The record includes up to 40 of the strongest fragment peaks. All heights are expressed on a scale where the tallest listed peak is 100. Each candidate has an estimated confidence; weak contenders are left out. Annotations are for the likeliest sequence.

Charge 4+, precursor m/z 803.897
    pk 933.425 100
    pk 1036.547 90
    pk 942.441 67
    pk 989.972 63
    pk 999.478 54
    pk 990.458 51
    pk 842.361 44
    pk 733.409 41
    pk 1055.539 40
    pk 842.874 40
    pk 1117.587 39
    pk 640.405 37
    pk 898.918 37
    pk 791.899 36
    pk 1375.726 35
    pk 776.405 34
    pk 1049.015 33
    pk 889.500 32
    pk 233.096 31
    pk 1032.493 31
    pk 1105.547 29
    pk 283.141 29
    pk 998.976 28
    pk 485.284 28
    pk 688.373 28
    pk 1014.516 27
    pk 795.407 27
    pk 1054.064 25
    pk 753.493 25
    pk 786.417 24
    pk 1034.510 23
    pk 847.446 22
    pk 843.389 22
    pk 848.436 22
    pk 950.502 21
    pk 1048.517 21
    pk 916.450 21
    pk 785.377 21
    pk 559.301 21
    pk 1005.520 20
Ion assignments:
  933.425 b16-H2O^2
  942.441 b16^2
  989.972 b17-H2O^2
  999.478 b17^2 13C
  990.458 b17-NH3^2
  842.361 b14^2
  733.409 y6
  1117.587 y10
  898.918 b15^2
  1049.015 b18^2 13C
  889.500 y8
  1032.493 b9-H2O
  1105.547 b19^2
  998.976 b17^2
  485.284 internal-IRSQ
  1048.517 b18^2
  559.301 y10^2
Assignment: DSEAIRSQYAHYFDLSLVNNGVDETLKK
How sure: 0.90
Modified residues: none
Molecular formula: C141H218N38O48
Calculated mass: 3211.5786 Da
Share of listed intensity explained: 51%
Taxon: Homo sapiens
Residues whose order the peaks leave open: D1-D14, G21-V22, D23-K28

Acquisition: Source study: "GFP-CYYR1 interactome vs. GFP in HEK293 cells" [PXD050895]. The sample was taken from Homo sapiens. Experimental condition: strain: HEK293; material: cell lysate; extract: GFP-Trap affinity pull-down. Proteins were proteolysed with trypsin. These are HCD spectra acquired on Q Exactive HF-X.